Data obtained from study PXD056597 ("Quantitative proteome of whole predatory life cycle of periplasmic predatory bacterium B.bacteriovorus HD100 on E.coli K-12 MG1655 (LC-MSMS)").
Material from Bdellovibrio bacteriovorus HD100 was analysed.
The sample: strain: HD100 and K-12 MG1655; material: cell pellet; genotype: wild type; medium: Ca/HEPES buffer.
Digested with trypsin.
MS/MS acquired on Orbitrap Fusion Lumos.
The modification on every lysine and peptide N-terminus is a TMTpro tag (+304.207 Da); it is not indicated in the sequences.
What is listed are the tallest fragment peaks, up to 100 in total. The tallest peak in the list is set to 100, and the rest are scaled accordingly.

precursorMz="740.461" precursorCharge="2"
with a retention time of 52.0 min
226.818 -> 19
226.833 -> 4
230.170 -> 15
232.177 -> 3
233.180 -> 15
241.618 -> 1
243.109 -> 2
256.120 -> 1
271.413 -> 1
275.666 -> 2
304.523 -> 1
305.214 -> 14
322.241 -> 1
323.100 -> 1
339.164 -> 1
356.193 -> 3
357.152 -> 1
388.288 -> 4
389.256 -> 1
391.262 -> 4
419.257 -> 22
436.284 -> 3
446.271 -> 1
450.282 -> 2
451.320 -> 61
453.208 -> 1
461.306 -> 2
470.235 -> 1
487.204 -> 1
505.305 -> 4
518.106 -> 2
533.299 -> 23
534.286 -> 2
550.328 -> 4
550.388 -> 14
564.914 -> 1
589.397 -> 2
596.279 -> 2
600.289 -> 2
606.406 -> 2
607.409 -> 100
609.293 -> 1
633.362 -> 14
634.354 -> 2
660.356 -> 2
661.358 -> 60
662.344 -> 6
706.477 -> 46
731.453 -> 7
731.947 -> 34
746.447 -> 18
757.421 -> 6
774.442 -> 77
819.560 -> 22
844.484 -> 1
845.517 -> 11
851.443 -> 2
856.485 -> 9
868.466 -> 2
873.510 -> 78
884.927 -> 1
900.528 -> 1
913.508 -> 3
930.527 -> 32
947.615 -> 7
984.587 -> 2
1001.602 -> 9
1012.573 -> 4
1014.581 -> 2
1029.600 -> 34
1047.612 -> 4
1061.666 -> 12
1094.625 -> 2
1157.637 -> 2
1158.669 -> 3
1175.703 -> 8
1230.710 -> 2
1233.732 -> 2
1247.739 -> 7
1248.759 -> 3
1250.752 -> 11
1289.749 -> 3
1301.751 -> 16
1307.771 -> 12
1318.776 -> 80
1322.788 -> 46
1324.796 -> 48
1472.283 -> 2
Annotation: 451.320 y1 +K | 550.388 y2 +V | 607.409 y3 +G | 706.477 y4 +V | 819.560 y5 +L | 947.615 y6 +Q | 1061.666 y7 +N | 419.257 b1 +N | 533.299 b2 +N | 661.358 b3 +Q | 774.442 b4 +L | 873.510 b5 +V | 930.527 b6 +G | 1029.600 b7 +V | 589.397 y3-H2O | 757.421 b4-NH3 | 856.485 b5-NH3 | 913.508 b6-NH3 | 1012.573 b7-NH3 | 391.262 a1 | 505.305 a2 | 633.362 a3 | 746.447 a4 | 845.517 a5 | 1001.602 a7 | 731.453 precursor-H2O²⁺ | 731.947 precursor-NH3²⁺ | 243.109 internal NQ | 356.193 internal NQL | 305.214 intact tag
Best match: NNQLVGVK
ID confidence: confident
PTMs: only the fixed ones; Chemical formula: C53[13C]14H116N14[15N]4O18; Calculated monoisotopic mass: 1478.9066 Da; Cleavages seen: 7 of 7; From protein: Hypothetical abductin-like protein (Bd0834, Q6MPL5); Protein positions: 12-19; Species: Bdellovibrio bacteriovorus; Order not fixed by the main ion series: none